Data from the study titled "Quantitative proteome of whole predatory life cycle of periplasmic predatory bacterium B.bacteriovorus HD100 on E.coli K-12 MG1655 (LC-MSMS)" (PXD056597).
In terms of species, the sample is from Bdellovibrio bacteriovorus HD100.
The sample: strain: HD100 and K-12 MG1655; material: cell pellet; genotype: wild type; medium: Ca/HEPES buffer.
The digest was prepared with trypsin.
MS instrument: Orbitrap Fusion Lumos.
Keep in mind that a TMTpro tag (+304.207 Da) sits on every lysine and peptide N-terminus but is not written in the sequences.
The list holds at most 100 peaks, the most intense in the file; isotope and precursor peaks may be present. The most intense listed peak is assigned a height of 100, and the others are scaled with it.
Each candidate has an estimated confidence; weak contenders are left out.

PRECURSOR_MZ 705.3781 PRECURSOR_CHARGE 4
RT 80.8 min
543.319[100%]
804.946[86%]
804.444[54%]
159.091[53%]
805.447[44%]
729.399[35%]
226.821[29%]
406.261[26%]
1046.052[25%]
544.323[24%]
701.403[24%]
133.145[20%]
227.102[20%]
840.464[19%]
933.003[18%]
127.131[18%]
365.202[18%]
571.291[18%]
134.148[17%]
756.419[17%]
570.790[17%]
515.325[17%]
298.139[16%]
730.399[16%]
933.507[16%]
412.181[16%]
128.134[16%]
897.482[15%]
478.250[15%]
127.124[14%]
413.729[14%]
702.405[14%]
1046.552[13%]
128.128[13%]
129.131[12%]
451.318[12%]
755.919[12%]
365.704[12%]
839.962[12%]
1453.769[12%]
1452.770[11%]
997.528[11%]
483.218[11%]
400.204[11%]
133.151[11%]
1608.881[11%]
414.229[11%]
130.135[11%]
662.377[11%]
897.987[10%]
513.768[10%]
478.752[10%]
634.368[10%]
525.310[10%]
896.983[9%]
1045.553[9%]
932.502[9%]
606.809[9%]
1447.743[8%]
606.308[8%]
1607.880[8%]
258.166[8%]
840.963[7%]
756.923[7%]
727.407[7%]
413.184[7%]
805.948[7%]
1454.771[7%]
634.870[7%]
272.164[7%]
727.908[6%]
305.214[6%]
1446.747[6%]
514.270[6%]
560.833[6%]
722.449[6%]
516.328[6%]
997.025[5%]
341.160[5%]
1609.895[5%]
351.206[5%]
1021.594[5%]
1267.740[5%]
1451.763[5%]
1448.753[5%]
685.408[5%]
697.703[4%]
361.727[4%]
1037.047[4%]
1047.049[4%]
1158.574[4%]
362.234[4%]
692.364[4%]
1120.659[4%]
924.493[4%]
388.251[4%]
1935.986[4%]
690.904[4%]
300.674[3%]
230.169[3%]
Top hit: THWPEANAPGWFVALDRDK
How sure: high
Also possible: n/a
Modified residues: only the fixed ones; Error: -0.5 ppm; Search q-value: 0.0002; Source protein: Hemolysin-type calcium binding protein / bacteriocin (frpC, Q6ML14); Precursor neutral mass: 2817.483 Da
Peak annotations: 543.32: b2 | 804.95: y11 2+ 13C | 804.44: y11 2+ | 159.09: W immonium | 805.45: y11 2+ 13C2 | 729.40: b3 | 406.26: b1 | 544.32: b2 13C | 701.40: a3 | 133.15: reporter | 227.10: PE internal | 840.46: y12 2+ 13C | 933.00: y14 2+ 13C | 127.13: reporter | 365.20: b3 2+ | 571.29: b7 2+ 13C | 134.15: reporter | 756.42: y10 2+ 13C | 570.79: b7 2+ | 515.33: a2 | 298.14: PEA internal | 730.40: b3 13C | 933.51: y14 2+ 13C2 | 412.18: PEAN internal | 128.13: reporter | 897.48: y13 2+ 13C | 478.25: b5 2+ | 127.12: reporter | 413.73: b4 2+ | 702.41: a3 13C | 128.13: reporter | 129.13: reporter | 451.32: y1 | 755.92: y10 2+ | 365.70: b3 2+ 13C | 839.96: y12 2+ | 997.53: y15 2+ 13C | 483.22: PEANA internal | 133.15: reporter | 1608.88: y11 13C | 414.23: b4 2+ 13C | 130.14: reporter | 897.99: y13 2+ 13C2 | 513.77: b6 2+ | 478.75: b5 2+ 13C | 634.37: y8 2+ | 525.31: b2-H2O | 896.98: y13 2+ | 1045.55: y16 2+ | 932.50: y14 2+ | 606.81: b8 2+ 13C | 606.31: b8 2+ | 1607.88: y11 | 840.96: y12 2+ 13C2 | 756.92: y10 2+ 13C2 | 727.41: y9 2+ | 413.18: WPE internal | 805.95: y11 2+ 13C3 | 634.87: y8 2+ 13C | 272.16: b2 2+ | 727.91: y9 2+ 13C | 305.21: cleaved tag | 514.27: b6 2+ 13C | 560.83: y7 2+ | 722.45: y3 | 516.33: a2 13C | 997.03: y15 2+ | 341.16: PGW internal | 1609.90: y11 13C2 | 1021.59: y6 | 1267.74: y8 | 361.73: y3 2+ | 1120.66: y7